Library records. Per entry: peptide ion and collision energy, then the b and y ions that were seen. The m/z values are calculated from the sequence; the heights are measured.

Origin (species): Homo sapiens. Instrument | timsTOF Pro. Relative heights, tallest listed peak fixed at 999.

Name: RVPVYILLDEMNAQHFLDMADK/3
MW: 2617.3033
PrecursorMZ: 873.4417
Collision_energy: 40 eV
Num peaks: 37
256.177 361 b2
333.177 531 y3
364.726 595 b6++
421.268 691 b7++
452.298 574 b4
464.217 266 y4
488.731 308 y8++
535.324 553 b9++
552.761 648 y9++
579.244 542 y5
588.279 882 y10++
599.845 701 b10++
615.361 584 b5
645.301 638 y11++
692.328 404 y6
710.821 138 y12++
728.445 701 b6
757.905 276 b13++
775.342 872 y13++
839.397 510 y7
841.529 999 b7
889.398 425 y15++
890.464 839 b15++
945.940 351 y16++
954.614 414 b8
963.998 489 b16++
976.456 436 y8
1020.540 935 b17++
1069.641 797 b9
1078.054 478 b18++
1104.514 234 y9
1143.574 510 b19++
1175.551 595 y10
1182.074 436 y20++
1198.683 106 b10
1236.606 755 b21++
1289.594 361 y11

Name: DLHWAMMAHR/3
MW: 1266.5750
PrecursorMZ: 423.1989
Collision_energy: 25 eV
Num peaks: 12
312.178 290 y2
366.177 999 b3
383.215 506 y3
443.191 486 b7++
514.255 635 y4
520.239 547 y8++
552.257 216 b4
576.781 452 y9++
623.294 149 b5
645.296 304 y5
716.333 155 y6
902.412 257 y7

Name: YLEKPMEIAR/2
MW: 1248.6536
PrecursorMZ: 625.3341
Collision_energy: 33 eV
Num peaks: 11
277.155 502 b2
359.240 52 y3
406.197 117 b3
488.283 158 y4
534.292 182 b4
619.323 225 y5
716.376 999 y6
844.471 203 y7
891.428 83 b7
973.514 169 y8
1086.598 79 y9

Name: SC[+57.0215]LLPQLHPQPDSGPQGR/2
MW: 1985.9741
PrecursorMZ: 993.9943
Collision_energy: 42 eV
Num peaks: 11
248.070 403 b2
361.154 350 b3
601.305 403 y6
699.349 175 b6
716.332 806 y7
812.433 386 b7
813.385 999 y8
949.492 368 b8
1038.496 193 y10
1175.555 368 y11
1288.639 210 y12

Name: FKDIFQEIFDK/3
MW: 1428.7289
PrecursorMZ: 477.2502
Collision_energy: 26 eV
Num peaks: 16
252.644 175 b4++
262.140 999 y2
276.171 421 b2
326.171 66 y5++
390.208 223 b6++
391.198 504 b3
409.208 412 y3
504.282 315 b4
522.292 482 y4
641.838 114 y10++
651.335 386 y5
651.350 53 b5
779.393 53 y6
779.409 175 b6
926.462 131 y7
1154.573 140 y9

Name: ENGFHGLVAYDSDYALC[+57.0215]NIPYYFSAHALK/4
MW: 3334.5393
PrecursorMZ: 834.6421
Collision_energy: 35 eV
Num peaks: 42
244.093 900 b2
260.197 450 y2
301.114 373 b3
331.234 472 y3
378.177 132 b7++
463.230 845 b9++
468.293 384 y4
539.330 274 y5
544.762 823 b10++
585.242 187 b5
598.809 999 y10++
602.275 670 b11++
626.362 483 y6
642.263 714 b6
645.791 494 b12++
655.351 626 y11++
703.305 933 b13++
712.372 549 y12++
755.347 362 b7
773.430 121 y7
784.836 758 b14++
792.387 472 y13++
820.355 143 b15++
848.929 472 y14++
854.416 527 b8
884.448 483 y15++
925.453 571 b9
936.494 637 y8
956.912 692 b17++
965.980 110 y16++
1013.934 450 b18++
1023.493 527 y17++
1067.009 296 y18++
1070.476 121 b19++
1088.516 110 b10
1099.557 351 y9
1124.523 230 y19++
1196.610 483 y10
1203.543 527 b11
1206.054 395 y20++
1405.602 241 b13
1568.665 110 b14

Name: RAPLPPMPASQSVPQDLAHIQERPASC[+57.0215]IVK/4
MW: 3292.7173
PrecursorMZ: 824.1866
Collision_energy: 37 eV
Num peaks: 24
268.171 647 b5++
382.218 500 b7++
430.744 726 b8++
438.282 885 b4
466.263 329 b9++
573.808 579 b11++
617.324 511 b12++
632.388 329 b6
666.858 363 b13++
677.365 443 y6
715.385 659 b14++
763.428 999 b7
774.418 159 y7
779.414 159 b15++
836.927 318 b16++
868.959 511 y15++
981.515 500 y17++
1018.550 114 b10
1031.049 250 y18++
1074.565 307 y19++
1138.594 114 y20++
1146.609 272 b11
1182.610 114 b22++
1266.155 295 y23++

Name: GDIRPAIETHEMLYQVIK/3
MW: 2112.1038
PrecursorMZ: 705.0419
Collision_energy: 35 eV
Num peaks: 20
260.197 619 y2
359.265 260 y3
442.241 629 b4
545.786 569 b10++
580.810 599 y9++
610.331 310 b6
631.334 669 y10++
650.387 120 y5
675.827 440 b12++
723.415 440 b7
732.369 430 b13++
763.471 250 y6
813.901 869 b14++
852.457 999 b8
877.930 649 b15++
894.512 210 y7
927.464 340 b16++
953.505 230 b9
1023.554 100 y8
1090.564 330 b10

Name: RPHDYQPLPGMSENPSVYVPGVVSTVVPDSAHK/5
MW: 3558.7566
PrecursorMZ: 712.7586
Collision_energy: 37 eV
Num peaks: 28
253.627 923 b4++
254.161 236 b2
284.172 659 y2
355.209 94 y3
391.220 236 b3
399.188 999 b6++
442.241 113 y4
447.714 481 b7++
504.257 424 b8++
506.247 886 b4
520.772 122 y10++
557.268 622 y5
581.294 377 b10++
619.841 226 y12++
654.321 707 y6
669.310 434 b5
696.878 999 y14++
753.389 556 y7
797.369 886 b6
811.873 500 b14++
852.457 94 y8
953.505 462 y9
1007.506 396 b8
1040.537 207 y10
1084.515 245 b19++
1139.605 207 y11
1211.086 198 b22++
1392.748 104 y14

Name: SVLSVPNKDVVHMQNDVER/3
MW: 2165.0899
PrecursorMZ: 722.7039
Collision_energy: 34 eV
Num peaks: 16
300.192 378 b3
387.224 269 b4
514.733 155 y8++
518.257 57 y4
613.801 336 y10++
632.300 140 y5
760.358 223 y6
792.383 217 y13++
824.927 295 b15++
840.910 999 y14++
891.399 52 y7
933.960 466 y16++
990.502 280 y17++
996.496 502 b18++
1028.458 223 y8
1039.578 259 b10